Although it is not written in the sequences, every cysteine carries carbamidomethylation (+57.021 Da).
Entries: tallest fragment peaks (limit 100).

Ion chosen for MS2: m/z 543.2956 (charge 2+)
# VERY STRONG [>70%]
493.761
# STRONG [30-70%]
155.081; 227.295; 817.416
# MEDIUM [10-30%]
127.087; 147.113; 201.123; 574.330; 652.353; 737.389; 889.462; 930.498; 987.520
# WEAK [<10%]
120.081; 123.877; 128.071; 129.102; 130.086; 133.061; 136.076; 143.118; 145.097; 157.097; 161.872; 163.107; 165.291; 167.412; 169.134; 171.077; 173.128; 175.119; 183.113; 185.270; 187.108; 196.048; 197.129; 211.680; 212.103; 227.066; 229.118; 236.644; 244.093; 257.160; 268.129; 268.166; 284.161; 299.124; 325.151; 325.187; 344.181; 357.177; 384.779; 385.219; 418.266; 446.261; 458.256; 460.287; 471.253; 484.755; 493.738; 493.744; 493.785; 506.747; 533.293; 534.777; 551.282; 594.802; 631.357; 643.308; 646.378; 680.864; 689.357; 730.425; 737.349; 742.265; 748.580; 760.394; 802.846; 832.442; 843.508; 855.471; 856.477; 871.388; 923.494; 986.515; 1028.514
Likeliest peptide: VPGGEIDASLK (prob. 99%)
Chemical formula: C47H80N12O17
Monoisotopic mass: 1084.5764 Da
Share of listed intensity explained: 32%
Bonds covered: 7 of 10
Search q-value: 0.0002
Protein match: Neuroblast differentiation-associated protein AHNAK (AHNAK, Q09666)
Observed mass: 1084.577 Da
Peptide ends: one end was not made by the enzyme
Order not fixed by the main ion series: G4-E5, A8-L10
Peak labels:
* 493.761 = y10++
* 889.462 = y9
* 147.113 = y1
* 244.093 = internal-GGE
* 129.102 = y1-H2O
* 986.515 = y10
* 169.134 = a2
* 832.442 = y8
* 418.266 = y4
* 197.129 = b2
* 130.086 = y1-NH3
* 533.293 = y5
* 212.103 = internal-PGG
* 357.177 = internal-GGEI
* 484.755 = y10-H2O++
* 534.777 = precursor-NH3++
* 646.378 = y6

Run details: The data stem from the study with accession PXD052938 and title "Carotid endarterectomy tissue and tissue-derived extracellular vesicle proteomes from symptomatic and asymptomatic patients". Sample source (organism): Homo sapiens. Tissue was pulverised and extracted in RIPA buffer. EVs were isolated by collagenase digestion, size exclusion chromatography and density gradient ultracentrifugation. Digestion used the PreOmics iST kit (Lys-C/trypsin). Label-free LC-MS/MS was run on an Orbitrap Exploris 480. Protease: trypsin. Setup: Orbitrap Exploris 480, HCD.